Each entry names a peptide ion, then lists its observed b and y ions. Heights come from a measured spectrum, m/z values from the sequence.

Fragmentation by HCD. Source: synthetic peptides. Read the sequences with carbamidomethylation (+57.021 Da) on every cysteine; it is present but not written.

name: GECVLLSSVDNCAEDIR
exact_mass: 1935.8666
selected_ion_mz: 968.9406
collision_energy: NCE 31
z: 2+
ions:
  175.119: 9  # y1
  187.071: 2  # b2
  288.203: 19  # y2
  347.102: 33  # b3
  403.230: 9  # y3
  446.170: 17  # b4
  559.254: 28  # b5
  603.310: 7  # y5
  672.339: 10  # b6
  763.340: 9  # y6
  877.383: 21  # y7
  992.410: 32  # y8
  1091.479: 21  # y9
  1178.511: 47  # y10
  1265.543: 100  # y11
  1378.627: 47  # y12
  1491.711: 29  # y13
  1590.779: 3  # y14

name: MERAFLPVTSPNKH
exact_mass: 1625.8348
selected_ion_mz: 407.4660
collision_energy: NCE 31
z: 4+
ions:
  156.077: 87  # y1
  209.099: 3  # b3 2+
  244.618: 2  # b4 2+
  248.137: 15  # y4 2+
  261.090: 2  # b2
  284.172: 11  # y2
  291.653: 7  # y5 2+
  293.828: 42  # y8 3+
  318.152: 7  # b5 2+
  342.177: 8  # y6 2+
  374.694: 5  # b6 2+
  391.711: 11  # y7 2+
  398.215: 7  # y3
  417.191: 10  # b3
  423.221: 9  # b7 2+
  440.238: 61  # y8 2+
  488.229: 18  # b4
  495.267: 45  # y4
  496.780: 2  # y9 2+
  499.272: 5  # y13 3+
  582.299: 20  # y5
  635.297: 100  # b5
  683.347: 54  # y6
  748.381: 28  # b6
  782.416: 13  # y7
  879.468: 2  # y8
  944.502: 1  # b8

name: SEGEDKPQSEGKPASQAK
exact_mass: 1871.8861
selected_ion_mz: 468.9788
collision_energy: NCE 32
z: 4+
ions:
  147.113: 9  # y1
  217.082: 42  # b2
  218.150: 6  # y2
  274.103: 4  # b3
  301.169: 40  # y6 2+
  365.216: 3  # y7 2+
  393.727: 5  # y8 2+
  403.146: 2  # b4
  409.882: 4  # y12 3+
  433.241: 11  # y4
  452.581: 3  # y13 3+
  490.923: 9  # y14 3+
  501.764: 8  # y10 2+
  504.278: 11  # y5
  552.944: 59  # y16 3+
  565.794: 2  # y11 2+
  595.959: 2  # y17 3+
  601.330: 100  # y6
  614.320: 53  # y12 2+
  678.367: 4  # y13 2+
  685.315: 3  # b13 2+
  729.425: 2  # y7
  735.881: 9  # y14 2+
  743.321: 3  # b7
  786.447: 6  # y8
  871.379: 10  # b8
  1002.521: 9  # y10
  1227.633: 2  # y12

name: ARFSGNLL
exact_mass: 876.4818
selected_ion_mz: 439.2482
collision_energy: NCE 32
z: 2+
ions:
  132.102: 20  # y1
  228.146: 3  # b2
  245.186: 5  # y2
  317.159: 2  # b6 2+
  373.701: 1  # b7 2+
  375.214: 1  # b3
  462.246: 5  # b4
  519.267: 11  # b5
  633.310: 100  # b6
  746.394: 16  # b7

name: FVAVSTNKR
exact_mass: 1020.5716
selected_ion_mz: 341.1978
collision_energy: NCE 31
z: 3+
ions:
  175.119: 18  # y1
  247.144: 5  # b2
  259.656: 3  # y4 2+
  303.214: 5  # y2
  318.181: 1  # b3
  352.706: 14  # y6 2+
  388.225: 13  # y7 2+
  417.250: 10  # b4
  437.759: 2  # y8 2+
  518.305: 15  # y4
  605.329: 100  # b6
  704.405: 16  # y6
  775.442: 8  # y7

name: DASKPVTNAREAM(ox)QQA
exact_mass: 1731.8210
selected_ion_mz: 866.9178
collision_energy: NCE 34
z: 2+
ions:
  187.071: 36  # b2
  218.114: 7  # y2
  274.103: 21  # b3
  346.172: 3  # y3
  402.198: 12  # b4
  493.208: 3  # y4
  499.251: 9  # b5
  598.320: 5  # b6
  666.322: 9  # y12 2+
  694.335: 4  # b13 2+
  699.367: 3  # b7
  730.370: 17  # y13 2+
  758.365: 8  # b14 2+
  773.886: 7  # y14 2+
  809.404: 5  # y15 2+
  822.394: 9  # b15 2+
  849.388: 8  # y7
  920.425: 8  # y8
  1034.468: 11  # y9
  1135.516: 21  # y10
  1234.584: 9  # y11
  1240.628: 7  # b12
  1331.637: 100  # y12